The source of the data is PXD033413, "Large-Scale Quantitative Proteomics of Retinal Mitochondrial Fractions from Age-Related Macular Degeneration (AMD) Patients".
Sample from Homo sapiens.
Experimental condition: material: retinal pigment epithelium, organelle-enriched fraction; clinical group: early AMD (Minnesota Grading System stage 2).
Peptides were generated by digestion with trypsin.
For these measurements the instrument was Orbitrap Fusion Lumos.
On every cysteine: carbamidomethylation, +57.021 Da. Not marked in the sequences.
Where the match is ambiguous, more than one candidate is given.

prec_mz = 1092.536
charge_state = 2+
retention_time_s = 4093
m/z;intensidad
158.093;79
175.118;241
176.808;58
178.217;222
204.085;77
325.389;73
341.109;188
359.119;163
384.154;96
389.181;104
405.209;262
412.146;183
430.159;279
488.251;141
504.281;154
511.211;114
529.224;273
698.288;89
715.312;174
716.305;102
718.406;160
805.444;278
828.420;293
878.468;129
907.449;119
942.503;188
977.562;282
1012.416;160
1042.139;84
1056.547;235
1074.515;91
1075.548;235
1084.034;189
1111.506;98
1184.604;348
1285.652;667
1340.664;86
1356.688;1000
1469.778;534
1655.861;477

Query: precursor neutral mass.
In daltons, 2183.057, from (m/z − 1.00728) × 2.

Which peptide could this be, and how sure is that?
ENDAVWLATQNHSTLVTER
Estimated confidence: almost certain, 99%
Lower-ranked matches: none

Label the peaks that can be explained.
158.09 → y1-NH3
175.12 → y1
341.11 → b3-H2O
359.12 → b3
405.21 → y3
412.15 → b4-H2O
430.16 → b4
504.28 → y4
511.21 → b5-H2O
529.22 → b5
698.29 → b6-NH3
715.31 → b6
718.41 → y6
805.44 → y7
828.42 → y14^2+
942.50 → y8
1056.55 → y9
1084.03 → p-NH3^2+
1111.51 → b10-NH3
1184.60 → y10
1285.65 → y11
1356.69 → y12
1469.78 → y13
1655.86 → y14

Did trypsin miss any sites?
No site was missed.

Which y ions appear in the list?
y1, y3, y4, y6, y7, y8, y9, y10, y11, y12, y13 and y14.